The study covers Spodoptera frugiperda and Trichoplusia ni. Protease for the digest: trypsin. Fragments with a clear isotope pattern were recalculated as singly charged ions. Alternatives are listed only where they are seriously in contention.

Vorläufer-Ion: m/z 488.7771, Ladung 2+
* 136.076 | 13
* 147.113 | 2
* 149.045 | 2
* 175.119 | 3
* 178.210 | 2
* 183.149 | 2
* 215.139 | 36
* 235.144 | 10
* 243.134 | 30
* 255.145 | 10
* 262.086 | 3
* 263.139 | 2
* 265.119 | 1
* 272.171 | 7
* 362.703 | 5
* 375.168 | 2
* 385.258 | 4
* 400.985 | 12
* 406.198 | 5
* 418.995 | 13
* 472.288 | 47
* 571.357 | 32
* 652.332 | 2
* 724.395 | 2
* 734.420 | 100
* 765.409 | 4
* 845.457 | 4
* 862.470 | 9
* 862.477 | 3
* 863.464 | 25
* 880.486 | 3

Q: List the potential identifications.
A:
1. LEYVSLPR | 99%

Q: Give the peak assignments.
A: 136.08: imm Y | 175.12: y1 | 215.14: a2 | 235.14: internal YV-CO | 243.13: b2 | 255.15: y2-NH3 | 263.14: internal YV | 272.17: y2 | 385.26: y3 | 406.20: b3 | 472.29: y4 | 571.36: y5 | 734.42: y6 | 845.46: y7-H2O | 863.46: y7

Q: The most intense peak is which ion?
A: mz=734.420; ion=y6; description=the last 6 residues (YVSLPR), charge 1+

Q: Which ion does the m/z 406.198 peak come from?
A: The m/z 406.198 peak is b3, meaning the first 3 residues (LEY), charge 1+.

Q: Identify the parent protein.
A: SFRICE_037113 (SFRICE_037113, A0A2H1V948, Spodoptera frugiperda), residues 56 to 63 (shared; other genes: 2).